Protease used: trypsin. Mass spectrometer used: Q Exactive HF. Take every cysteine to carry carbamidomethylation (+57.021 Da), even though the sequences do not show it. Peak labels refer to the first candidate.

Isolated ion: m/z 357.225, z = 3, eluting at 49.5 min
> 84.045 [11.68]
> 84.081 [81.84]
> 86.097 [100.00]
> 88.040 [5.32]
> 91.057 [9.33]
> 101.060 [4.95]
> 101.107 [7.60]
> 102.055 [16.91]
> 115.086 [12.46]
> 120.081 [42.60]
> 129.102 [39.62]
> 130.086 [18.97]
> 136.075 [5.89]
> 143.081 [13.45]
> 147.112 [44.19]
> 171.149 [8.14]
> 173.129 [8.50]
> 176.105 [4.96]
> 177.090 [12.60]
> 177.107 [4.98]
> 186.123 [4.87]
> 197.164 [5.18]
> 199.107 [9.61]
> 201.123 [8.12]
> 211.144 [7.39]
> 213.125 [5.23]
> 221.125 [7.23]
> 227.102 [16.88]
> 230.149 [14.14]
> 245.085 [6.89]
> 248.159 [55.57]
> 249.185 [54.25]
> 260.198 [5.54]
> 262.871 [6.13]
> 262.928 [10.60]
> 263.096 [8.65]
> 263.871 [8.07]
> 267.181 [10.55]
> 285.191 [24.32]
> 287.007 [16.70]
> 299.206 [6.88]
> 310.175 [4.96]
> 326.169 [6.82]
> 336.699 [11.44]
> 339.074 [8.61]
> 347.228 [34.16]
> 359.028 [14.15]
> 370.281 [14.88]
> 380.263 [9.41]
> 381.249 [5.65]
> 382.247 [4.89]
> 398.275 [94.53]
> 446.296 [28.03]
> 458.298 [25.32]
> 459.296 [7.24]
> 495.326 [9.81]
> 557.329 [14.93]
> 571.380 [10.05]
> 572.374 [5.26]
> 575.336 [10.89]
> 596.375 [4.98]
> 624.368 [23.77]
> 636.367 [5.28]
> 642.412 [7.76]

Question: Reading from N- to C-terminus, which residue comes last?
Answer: The residue is lysine (K).

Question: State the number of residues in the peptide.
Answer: Peptide length = 10 residues.

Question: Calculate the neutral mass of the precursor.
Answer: Take the m/z, subtract 1.00728, multiply what remains by 3, and you get 1068.653 Da.

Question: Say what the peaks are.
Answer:
* 86.097 = immonium L/I
* 398.275 = b4
* 84.081 = immonium K-17
* 248.159 = y2
* 147.112 = y1
* 129.102 = y1-18
* 347.228 = y3
* 446.296 = y4
* 285.191 = b3
* 624.368 = b6
* 130.086 = y1-17
* 102.055 = immonium E
* 227.102 = internal PE
* 557.329 = y5-18
* 370.281 = a4
* 230.149 = y2-18
* 84.045 = immonium E-18
* 336.699 = y6^2+
* 575.336 = y5
* 267.181 = b3-18
* 495.326 = b5
* 199.107 = internal PE-28
* 380.263 = b4-18
* 173.129 = internal VT-28
* 201.123 = internal VT
* 101.107 = a1
* 211.144 = internal LP
* 326.169 = internal PEV
* 381.249 = b4-17
* 596.375 = a6
* 186.123 = b2

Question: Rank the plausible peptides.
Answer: KGVLPEVVTK [0.99]

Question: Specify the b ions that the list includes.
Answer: b2, b3, b4, b5 and b6.

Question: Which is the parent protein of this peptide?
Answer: Rieske [2Fe-2S] oxygenase (BATR1942_02845, A0ABM5LUR7), residues 213 to 222.